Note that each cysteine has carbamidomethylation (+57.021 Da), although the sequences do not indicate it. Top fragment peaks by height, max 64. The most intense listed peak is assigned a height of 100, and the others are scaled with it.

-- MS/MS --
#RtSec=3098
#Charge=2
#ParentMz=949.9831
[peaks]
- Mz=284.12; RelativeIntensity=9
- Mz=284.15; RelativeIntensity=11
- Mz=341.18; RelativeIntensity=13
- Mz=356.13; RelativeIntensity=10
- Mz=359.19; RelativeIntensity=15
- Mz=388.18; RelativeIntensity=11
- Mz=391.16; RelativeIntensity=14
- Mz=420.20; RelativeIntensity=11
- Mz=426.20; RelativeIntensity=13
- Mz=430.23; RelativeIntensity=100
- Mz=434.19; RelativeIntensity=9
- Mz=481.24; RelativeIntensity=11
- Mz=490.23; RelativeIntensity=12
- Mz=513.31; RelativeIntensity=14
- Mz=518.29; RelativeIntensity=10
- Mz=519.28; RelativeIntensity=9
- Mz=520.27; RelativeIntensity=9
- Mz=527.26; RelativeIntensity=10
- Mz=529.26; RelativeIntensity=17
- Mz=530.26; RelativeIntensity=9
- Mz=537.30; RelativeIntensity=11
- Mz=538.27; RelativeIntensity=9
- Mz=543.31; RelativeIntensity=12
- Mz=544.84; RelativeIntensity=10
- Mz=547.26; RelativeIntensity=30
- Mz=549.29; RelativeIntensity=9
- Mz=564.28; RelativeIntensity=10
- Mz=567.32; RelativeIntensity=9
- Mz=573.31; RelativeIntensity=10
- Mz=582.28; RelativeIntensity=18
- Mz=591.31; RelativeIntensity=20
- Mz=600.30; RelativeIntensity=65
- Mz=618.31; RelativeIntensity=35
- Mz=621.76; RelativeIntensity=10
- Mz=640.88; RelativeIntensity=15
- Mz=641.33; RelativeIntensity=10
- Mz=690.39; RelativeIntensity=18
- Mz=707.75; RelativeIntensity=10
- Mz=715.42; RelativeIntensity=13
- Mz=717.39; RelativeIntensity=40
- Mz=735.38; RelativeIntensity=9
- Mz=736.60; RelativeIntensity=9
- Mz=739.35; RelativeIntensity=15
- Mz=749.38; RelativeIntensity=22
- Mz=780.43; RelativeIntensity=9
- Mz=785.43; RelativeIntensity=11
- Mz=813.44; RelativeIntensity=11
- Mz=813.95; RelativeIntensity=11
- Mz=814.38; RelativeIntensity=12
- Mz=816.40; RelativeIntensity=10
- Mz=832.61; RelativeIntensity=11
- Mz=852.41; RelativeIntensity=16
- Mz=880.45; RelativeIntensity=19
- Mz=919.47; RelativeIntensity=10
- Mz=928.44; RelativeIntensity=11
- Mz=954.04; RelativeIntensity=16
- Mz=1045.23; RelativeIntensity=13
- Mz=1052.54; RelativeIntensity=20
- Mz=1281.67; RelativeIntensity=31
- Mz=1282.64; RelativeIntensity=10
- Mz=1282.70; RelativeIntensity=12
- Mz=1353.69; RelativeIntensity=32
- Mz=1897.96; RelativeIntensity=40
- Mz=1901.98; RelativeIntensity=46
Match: STSGTLAPMTYVFIPAN(deam)K
Reliability: 0.25
Alternative assignments: -
Measured neutral mass: 1897.952 Da
What each peak is: 284.12 = PAN(deam) internal | 359.19 = SGTL internal | 430.23 = y4 | 434.19 = b5 | 519.28 = a6 | 529.26 = b6-18 | 543.31 = y5 | 547.26 = b6 | 600.30 = b7-18 | 618.31 = b7 | 641.33 = y11^2+ | 690.39 = y6 | 739.35 = PMTYVF internal | 1281.67 = y11

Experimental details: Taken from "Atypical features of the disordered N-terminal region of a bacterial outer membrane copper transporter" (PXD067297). The sample material stems from Caulobacter vibrioides NA1000. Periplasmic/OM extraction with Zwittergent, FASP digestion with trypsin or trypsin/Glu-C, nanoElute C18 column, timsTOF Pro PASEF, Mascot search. Experimental condition: strain: NA1000; medium: PYE. enzyme=trypsin. Run on timsTOF Pro.